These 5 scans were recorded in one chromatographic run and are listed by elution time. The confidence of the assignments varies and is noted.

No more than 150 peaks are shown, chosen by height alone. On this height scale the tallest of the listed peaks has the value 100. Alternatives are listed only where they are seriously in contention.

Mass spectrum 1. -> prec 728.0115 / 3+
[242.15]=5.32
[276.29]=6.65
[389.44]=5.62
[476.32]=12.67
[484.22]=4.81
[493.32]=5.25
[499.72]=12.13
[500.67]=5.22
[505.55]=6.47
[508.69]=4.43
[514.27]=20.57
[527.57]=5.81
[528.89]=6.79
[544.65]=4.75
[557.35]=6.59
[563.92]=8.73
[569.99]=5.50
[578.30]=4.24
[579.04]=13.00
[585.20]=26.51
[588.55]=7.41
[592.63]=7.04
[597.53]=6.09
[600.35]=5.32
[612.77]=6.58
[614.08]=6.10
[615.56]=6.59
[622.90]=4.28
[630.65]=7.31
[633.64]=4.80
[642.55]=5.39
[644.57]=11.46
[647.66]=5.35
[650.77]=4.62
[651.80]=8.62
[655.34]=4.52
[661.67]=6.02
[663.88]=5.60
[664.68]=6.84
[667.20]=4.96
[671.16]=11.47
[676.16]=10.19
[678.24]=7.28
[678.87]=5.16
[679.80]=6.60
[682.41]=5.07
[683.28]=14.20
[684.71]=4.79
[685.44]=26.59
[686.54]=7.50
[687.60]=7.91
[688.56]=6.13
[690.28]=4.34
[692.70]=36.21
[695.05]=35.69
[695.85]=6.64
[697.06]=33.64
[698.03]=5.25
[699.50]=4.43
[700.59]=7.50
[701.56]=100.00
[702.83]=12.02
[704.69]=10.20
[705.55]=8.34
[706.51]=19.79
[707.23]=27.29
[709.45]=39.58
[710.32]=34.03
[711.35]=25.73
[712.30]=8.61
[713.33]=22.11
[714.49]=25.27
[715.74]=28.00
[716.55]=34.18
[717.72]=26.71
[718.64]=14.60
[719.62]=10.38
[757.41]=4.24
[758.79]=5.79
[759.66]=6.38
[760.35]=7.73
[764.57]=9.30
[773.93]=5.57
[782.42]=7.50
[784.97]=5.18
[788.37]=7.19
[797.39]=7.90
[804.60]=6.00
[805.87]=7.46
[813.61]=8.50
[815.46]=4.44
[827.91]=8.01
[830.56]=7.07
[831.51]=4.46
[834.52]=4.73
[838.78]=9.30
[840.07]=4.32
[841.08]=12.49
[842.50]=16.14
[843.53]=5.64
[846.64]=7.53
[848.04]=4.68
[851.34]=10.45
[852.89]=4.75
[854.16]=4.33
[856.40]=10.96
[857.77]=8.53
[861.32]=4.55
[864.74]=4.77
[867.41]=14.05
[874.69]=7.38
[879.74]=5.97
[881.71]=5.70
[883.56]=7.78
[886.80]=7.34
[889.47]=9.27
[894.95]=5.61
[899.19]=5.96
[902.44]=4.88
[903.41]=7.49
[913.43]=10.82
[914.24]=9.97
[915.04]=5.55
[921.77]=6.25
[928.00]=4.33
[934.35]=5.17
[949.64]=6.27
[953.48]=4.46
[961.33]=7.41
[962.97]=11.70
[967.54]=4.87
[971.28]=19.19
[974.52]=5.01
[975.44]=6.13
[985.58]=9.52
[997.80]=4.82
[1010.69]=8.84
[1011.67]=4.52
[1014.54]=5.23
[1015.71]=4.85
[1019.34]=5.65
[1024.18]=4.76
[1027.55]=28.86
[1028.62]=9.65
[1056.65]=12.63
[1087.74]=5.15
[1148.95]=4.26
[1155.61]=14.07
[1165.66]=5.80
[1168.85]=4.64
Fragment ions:
242.15 b(2)
276.29 y(2)
476.32 y(4)
514.27 y(9)++
557.35 b(5)
563.92 y(10)++
671.16 b(13)++
713.33 y(13)++
714.49 y(6)
757.41 b(7)
813.61 y(15)++
842.50 y(7)
843.53 y(7) 13C
856.40 b(8)
913.43 y(8)
971.28 y(18)++
985.58 b(9)
1027.55 y(9)
1028.62 y(9) 13C
1056.65 b(10)
1155.61 b(11)
Proposed sequence: LQDAEEAVEAVNAKC[Trioxidation]SSLEK
Certainty: very likely, 85%
Other candidates: none close
Explained intensity: 18%

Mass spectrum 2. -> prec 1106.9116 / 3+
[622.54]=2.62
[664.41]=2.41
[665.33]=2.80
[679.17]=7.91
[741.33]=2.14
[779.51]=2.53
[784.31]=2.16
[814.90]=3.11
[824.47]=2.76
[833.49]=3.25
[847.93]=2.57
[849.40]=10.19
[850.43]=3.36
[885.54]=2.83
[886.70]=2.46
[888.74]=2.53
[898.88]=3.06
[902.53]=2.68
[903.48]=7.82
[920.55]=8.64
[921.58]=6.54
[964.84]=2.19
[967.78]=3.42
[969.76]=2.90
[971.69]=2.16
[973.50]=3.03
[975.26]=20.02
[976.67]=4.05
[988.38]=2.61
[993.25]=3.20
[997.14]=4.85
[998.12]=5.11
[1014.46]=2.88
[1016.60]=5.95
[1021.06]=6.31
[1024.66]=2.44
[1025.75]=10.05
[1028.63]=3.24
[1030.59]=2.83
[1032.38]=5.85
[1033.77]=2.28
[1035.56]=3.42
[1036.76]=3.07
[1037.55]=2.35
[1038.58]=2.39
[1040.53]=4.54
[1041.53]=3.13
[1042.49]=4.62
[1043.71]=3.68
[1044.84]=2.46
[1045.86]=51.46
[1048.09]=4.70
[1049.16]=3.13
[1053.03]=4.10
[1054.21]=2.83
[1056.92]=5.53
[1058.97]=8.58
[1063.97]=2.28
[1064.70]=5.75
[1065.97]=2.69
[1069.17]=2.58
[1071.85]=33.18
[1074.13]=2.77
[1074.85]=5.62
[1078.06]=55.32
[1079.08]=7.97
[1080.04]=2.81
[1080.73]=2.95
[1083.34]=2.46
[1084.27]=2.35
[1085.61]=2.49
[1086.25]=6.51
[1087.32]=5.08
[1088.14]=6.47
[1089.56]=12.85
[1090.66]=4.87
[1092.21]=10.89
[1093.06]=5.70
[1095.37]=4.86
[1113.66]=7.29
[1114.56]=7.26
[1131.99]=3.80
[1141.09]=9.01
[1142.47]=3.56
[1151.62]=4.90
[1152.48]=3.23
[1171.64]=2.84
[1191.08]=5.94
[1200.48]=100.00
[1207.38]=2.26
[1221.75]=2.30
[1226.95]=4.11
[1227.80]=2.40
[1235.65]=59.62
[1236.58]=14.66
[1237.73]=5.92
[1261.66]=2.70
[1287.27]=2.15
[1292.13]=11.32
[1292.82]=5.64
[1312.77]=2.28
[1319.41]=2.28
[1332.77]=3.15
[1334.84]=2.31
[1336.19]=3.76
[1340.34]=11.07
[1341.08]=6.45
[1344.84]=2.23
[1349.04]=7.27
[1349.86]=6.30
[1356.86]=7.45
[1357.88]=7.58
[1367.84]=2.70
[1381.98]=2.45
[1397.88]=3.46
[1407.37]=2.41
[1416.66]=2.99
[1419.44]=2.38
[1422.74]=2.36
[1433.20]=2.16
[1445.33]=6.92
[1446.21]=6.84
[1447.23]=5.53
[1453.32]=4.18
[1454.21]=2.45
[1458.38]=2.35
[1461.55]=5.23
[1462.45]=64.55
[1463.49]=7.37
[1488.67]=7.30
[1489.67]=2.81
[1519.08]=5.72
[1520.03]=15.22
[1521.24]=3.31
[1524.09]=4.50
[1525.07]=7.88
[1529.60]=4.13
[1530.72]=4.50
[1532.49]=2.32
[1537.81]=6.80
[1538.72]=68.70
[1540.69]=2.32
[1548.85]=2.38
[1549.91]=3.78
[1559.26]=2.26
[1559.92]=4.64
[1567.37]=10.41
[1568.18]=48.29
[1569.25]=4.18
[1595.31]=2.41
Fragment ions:
849.40 b(8)
850.43 b(8) 13C
920.55 b(9)
921.58 b(9) 13C
975.26 y(27)+++
1045.86 y(29)+++
1078.06 y(30)+++
1200.48 y(22)++
1235.65 y(23)++
1292.13 y(24)++
1340.34 y(25)-H2O++
1462.45 y(27)++
1538.72 b(29)++
1568.18 y(29)++
Proposed sequence: SPPNPENIAPGYSGPLKEIPPERFN[Deamidated]TTAVPK
Certainty: likely, 80%
Other candidates: none close

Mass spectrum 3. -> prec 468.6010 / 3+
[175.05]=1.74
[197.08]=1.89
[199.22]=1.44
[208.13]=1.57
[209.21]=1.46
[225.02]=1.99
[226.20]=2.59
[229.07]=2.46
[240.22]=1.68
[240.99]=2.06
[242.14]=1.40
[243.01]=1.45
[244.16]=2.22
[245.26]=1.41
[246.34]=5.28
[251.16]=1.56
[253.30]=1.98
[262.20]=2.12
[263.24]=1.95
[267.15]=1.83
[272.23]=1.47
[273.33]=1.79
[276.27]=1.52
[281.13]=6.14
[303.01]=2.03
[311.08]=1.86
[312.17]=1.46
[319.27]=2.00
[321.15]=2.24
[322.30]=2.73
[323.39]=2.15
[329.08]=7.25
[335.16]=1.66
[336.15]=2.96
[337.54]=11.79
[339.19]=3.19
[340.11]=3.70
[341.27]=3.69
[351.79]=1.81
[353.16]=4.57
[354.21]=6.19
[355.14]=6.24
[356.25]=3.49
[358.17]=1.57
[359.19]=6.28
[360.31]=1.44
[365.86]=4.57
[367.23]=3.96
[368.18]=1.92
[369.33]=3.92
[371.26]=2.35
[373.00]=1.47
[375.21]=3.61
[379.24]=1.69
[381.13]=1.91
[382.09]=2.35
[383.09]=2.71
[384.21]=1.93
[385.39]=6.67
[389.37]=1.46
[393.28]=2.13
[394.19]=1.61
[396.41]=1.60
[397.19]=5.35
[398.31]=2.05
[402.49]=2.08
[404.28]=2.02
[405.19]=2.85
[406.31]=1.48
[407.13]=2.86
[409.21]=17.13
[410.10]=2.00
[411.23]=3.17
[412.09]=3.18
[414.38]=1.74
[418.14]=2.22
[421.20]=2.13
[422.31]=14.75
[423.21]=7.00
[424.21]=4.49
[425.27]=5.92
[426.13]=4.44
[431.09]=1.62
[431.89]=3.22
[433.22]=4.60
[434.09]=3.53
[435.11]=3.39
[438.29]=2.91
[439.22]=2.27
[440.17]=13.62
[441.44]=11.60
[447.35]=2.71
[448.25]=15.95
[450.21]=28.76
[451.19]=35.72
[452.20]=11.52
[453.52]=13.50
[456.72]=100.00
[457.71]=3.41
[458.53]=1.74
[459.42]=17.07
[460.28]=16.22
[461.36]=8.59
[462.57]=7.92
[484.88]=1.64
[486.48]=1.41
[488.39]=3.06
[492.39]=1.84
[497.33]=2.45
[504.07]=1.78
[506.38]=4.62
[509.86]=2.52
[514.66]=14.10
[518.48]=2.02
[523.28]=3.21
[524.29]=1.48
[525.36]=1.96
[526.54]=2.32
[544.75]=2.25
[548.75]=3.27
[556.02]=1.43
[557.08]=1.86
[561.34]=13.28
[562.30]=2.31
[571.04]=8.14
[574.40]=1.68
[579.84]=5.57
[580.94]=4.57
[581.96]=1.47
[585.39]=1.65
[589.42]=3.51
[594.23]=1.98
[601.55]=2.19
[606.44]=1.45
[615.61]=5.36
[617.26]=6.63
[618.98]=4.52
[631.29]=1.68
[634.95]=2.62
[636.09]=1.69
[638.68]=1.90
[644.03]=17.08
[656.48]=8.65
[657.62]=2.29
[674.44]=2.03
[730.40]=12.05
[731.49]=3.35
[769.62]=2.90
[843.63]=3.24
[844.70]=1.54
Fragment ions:
375.21 y(3)
422.31 y(7)++
448.25 b(3)
450.21 b(7)-NH3++ or b(7)-H2O++
561.34 b(4)
562.30 b(4) 13C
571.04 b(9)-H2O++
Proposed sequence: [Carbamyl]-RTFLRQALEAR
Certainty: likely, 65%
Other candidates: none close

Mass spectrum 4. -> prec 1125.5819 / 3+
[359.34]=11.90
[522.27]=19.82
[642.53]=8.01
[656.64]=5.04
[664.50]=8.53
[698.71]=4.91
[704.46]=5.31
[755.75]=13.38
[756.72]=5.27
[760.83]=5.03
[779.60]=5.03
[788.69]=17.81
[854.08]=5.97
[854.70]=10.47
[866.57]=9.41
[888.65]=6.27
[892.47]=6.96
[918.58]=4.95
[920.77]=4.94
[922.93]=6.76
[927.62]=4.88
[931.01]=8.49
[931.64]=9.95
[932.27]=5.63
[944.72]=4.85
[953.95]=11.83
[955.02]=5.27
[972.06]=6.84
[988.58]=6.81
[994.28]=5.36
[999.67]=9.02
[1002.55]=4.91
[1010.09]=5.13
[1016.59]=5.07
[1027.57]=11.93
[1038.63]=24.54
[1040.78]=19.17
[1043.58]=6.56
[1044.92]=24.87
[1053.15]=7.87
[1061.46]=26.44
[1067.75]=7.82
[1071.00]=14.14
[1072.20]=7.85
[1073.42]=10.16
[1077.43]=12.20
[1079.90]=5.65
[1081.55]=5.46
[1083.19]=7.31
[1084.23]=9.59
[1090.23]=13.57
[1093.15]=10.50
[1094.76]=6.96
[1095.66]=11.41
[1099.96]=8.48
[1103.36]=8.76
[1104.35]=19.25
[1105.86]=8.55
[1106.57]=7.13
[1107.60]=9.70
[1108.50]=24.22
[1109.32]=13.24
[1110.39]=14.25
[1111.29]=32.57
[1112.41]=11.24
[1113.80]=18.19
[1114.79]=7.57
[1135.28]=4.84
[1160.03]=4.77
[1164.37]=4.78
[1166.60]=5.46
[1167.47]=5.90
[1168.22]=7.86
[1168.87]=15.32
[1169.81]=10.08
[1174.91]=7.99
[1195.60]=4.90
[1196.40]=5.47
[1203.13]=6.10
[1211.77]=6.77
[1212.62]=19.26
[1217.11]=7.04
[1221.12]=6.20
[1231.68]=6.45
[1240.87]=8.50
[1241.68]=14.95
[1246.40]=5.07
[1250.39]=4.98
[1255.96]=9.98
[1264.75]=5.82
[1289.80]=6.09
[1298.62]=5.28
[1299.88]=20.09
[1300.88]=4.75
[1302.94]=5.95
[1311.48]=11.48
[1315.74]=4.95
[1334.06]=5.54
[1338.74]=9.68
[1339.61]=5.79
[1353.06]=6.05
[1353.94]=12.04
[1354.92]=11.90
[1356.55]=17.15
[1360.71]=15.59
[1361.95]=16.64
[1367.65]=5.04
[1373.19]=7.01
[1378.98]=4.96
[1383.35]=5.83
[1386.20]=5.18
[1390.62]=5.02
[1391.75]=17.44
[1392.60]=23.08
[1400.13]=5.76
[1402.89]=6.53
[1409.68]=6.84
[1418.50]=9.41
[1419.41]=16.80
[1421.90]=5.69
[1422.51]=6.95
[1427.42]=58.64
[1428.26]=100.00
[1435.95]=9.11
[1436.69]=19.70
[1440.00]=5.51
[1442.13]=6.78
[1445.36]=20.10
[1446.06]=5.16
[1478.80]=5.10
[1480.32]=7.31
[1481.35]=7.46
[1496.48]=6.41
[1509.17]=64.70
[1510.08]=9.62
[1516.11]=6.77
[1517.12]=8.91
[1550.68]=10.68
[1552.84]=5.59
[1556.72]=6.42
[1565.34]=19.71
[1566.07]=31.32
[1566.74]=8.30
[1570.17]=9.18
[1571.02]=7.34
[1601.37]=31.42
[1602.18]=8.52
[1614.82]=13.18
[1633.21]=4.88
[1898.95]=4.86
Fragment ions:
359.34 y(3)
522.27 y(4)
656.64 b(7)
664.50 y(6)
755.75 b(8)
756.72 b(8) 13C
779.60 y(7)
788.69 b(16)-H2O++
866.57 y(8)
1038.63 b(21)++
1040.78 y(10)
1104.35 b(22)++
1299.88 y(12)
1300.88 y(12) 13C
1356.55 b(27)++
1418.50 b(29)-H2O++
1427.42 b(29)++
1509.17 b(30)++
1517.12 y(29)++
1570.17 y(15)
1571.02 y(15) 13C
Proposed sequence: AALSAGK[Carbamidomethyl]VPPETIDSVIVGNVMQSSSDAAYLAR
Certainty: long shot, 35%
Other candidates: [Carbamidomethyl]-AALSAGKVPPETIDSVIVGNVMQSSSDAAYLAR (long shot, 20%); AALSAGKVPPETID[Carbamidomethyl]SVIVGNVMQSSSDAAYLAR (long shot, 10%); AALSAGKVPPE[Carbamidomethyl]TIDSVIVGNVMQSSSDAAYLAR (long shot, 5%)
Same sequence; the site is what is uncertain.

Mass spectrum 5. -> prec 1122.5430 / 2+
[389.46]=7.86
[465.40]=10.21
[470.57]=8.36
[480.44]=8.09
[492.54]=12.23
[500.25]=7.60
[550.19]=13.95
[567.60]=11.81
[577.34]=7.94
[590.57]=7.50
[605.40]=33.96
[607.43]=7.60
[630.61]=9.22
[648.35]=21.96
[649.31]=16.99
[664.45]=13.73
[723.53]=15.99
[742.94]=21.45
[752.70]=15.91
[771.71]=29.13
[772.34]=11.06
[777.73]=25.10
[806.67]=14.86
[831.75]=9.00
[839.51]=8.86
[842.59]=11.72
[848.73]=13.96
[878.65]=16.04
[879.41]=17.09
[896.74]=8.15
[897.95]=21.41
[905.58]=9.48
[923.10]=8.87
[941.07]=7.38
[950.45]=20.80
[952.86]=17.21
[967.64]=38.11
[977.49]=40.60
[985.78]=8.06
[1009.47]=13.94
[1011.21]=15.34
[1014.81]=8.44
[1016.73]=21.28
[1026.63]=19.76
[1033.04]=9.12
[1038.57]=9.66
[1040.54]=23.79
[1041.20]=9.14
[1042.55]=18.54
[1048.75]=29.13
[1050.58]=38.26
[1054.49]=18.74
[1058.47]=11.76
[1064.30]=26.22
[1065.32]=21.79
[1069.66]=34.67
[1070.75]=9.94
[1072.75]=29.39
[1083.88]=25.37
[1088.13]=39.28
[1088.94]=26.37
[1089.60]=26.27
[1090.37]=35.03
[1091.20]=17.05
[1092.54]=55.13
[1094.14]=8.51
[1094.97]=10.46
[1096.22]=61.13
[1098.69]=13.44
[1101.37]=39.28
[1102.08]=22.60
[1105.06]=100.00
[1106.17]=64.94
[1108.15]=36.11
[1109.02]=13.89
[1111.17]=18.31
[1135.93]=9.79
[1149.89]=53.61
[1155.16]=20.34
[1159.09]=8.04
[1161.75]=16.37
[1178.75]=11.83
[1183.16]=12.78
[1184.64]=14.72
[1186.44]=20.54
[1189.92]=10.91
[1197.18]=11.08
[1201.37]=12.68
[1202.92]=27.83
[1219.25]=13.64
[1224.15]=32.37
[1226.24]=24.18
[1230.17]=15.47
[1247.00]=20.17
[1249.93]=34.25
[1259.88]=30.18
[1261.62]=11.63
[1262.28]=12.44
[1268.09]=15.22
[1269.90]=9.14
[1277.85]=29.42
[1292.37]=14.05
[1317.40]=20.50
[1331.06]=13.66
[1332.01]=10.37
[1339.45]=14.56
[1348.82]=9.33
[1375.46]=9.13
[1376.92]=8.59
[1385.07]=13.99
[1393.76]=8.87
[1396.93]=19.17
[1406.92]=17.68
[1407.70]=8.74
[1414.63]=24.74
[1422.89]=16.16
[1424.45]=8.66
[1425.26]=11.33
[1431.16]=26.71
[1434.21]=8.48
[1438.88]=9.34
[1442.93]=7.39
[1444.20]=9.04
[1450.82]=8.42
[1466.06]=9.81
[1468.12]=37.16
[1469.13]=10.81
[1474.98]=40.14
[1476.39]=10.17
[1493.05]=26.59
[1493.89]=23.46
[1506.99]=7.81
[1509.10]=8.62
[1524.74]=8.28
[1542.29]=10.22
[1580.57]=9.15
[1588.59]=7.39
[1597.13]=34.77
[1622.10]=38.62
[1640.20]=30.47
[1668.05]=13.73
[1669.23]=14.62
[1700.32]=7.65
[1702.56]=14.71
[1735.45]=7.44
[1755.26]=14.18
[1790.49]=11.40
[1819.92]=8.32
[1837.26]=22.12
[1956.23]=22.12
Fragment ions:
492.54 b(4)
577.34 y(7)
605.40 b(5)
630.61 y(8)-H2O or y(14)-H2O++
752.70 b(6)
777.73 y(9)
839.51 b(7)
848.73 y(10)
878.65 b(8)-H2O
896.74 b(8)
967.64 b(9)
977.49 y(11)
1048.75 y(12)
1149.89 y(13)
1249.93 b(12)-H2O
1268.09 b(12)
1277.85 y(14)
1348.82 y(15)
1396.93 b(13)
1468.12 b(14)
1469.13 b(14) 13C
1493.05 y(17)
1493.89 y(17) 13C
1597.13 b(15)
1640.20 y(18)
1668.05 b(16)
1669.23 b(16) 13C
1755.26 b(17)
1956.23 b(20)
Proposed sequence: [Carbamyl]-TLAYLFSGAQTAEAEASSGGAAK
Certainty: very likely, 90%
Other candidates: none close
Explained intensity: 23%
Organism: Mus musculus

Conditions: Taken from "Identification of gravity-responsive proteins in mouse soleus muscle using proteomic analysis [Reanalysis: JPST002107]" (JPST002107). Origin (species): Mus musculus. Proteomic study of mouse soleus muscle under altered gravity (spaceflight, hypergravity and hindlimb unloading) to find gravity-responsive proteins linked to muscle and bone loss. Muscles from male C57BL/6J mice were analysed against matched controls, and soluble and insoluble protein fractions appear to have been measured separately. Proteins were cut into peptides with trypsin. Mass spectrometer LTQ Orbitrap Elite, fragmentation CID. Low-resolution MS/MS; allow 0.5 m/z on fragment masses.